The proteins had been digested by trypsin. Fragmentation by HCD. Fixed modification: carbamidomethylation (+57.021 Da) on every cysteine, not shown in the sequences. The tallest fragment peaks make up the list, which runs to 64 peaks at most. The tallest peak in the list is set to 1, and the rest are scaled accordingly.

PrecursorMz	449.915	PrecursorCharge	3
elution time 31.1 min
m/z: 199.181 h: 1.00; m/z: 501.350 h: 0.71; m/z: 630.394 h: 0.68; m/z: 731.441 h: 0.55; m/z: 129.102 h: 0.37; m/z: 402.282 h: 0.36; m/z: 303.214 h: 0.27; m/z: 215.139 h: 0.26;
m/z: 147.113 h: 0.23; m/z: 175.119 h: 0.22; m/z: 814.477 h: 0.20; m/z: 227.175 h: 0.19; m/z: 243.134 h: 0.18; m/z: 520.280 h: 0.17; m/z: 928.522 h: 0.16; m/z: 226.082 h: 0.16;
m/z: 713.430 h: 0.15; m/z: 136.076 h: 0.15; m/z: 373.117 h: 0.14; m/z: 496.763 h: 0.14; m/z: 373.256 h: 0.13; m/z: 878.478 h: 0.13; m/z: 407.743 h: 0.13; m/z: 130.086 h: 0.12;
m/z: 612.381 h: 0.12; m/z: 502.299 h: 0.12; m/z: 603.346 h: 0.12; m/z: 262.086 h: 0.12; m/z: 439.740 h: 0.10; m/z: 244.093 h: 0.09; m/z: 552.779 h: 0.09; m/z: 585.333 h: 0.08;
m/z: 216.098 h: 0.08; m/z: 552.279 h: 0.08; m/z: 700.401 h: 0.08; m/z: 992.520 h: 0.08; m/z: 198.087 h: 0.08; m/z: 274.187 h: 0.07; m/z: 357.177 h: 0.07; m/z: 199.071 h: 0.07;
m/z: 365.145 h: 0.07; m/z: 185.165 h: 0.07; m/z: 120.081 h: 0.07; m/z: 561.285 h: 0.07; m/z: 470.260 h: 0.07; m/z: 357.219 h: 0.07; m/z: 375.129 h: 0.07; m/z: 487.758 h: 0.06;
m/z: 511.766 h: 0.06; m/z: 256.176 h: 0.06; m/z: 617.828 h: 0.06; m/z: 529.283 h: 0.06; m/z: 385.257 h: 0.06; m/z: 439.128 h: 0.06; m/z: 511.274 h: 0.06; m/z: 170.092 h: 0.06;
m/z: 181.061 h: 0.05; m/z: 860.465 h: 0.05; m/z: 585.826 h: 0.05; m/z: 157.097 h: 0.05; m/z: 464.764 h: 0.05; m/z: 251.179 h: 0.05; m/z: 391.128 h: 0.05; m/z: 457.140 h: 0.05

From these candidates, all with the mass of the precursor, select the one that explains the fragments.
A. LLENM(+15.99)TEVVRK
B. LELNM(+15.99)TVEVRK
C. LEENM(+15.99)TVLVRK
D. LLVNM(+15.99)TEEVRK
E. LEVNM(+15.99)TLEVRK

Answer A: LLENM(+15.99)TEVVRK.

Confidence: firm
Annotated peaks: y1-H2O = 129.102; y1-NH3 = 130.086; y1 = 147.113; a2 = 199.181; int LE-CO = 215.139; int EN-CO = 216.098; int EN-H2O = 226.082; b2 = 227.175; int LE = 243.134; int EN = 244.093; y4^2 = 251.179; int VR = 256.176; int NM(+15.99) = 262.086; y2 = 303.214; int LEN = 357.177; y6-H2O^2 = 357.219; int ENM(+15.99)-H2O = 373.117; y3-NH3 = 385.257; int ENM(+15.99) = 391.128; y3 = 402.282; y7-CH4SO^2 = 407.743; y7^2 = 439.740; y8-CH4SO^2 = 464.764; b4 = 470.260; y8-H2O^2 = 487.758; y8^2 = 496.763; y4 = 501.350; y9-CH4SO^2 = 529.283; y9-H2O^2 = 552.279; y9-H2O^2 isotope = 552.779; y9^2 = 561.285; y10-CH4SO^2 = 585.826; y5-H2O = 612.381; y10^2 = 617.828; y5 = 630.394; y6-H2O = 713.430; y6 = 731.441; y7-CH4SO = 814.477; y7-H2O = 860.465; y7 = 878.478; y8-CH4SO = 928.522; y8 = 992.520